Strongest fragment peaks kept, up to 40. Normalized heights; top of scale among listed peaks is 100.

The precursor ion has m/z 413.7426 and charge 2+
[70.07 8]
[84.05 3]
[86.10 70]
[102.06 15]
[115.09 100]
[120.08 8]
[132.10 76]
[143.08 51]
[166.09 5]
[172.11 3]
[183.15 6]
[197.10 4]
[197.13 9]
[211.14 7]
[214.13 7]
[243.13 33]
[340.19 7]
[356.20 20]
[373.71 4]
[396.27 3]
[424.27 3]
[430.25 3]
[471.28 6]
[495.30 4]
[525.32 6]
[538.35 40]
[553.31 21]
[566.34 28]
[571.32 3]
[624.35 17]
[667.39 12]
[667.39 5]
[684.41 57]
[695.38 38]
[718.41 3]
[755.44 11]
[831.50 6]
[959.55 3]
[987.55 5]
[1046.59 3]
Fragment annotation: y1 (132.10) | y4 (471.28) | y6 (684.41) | y7 (755.44) | b2 (143.08) | b4 (356.20) | b6 (566.34) | b7 (695.38) | y2-18 (243.13) | a2 (115.09) | a3 (172.11) | a6 (538.35) | a7 (667.39) | int(PL-28) (183.15) | int(PL) (211.14) | int(GR) (214.13) | int(PLE) (340.19) | int(GRPL) (424.27) | immonium P (70.07) | immonium E-18 (84.05) | immonium L/I (86.10) | immonium E (102.06)
Peptide candidates:
1. AAGRPLEL (99%)
Elemental formula: C36H63N11O11
Calculated monoisotopic mass: 825.4709 Da
Matched intensity: 83%
Cleavages seen: 5 of 7

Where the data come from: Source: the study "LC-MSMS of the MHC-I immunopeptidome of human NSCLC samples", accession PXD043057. The sample originates from Homo sapiens. Experimental condition: material: lung tumor tissue; clinical group: non-small cell lung carcinoma; extract: MHC class I immunoprecipitation (W6/32), eluted peptides. The analysis was done without digesting the sample with a protease. Data were collected on orbitrap.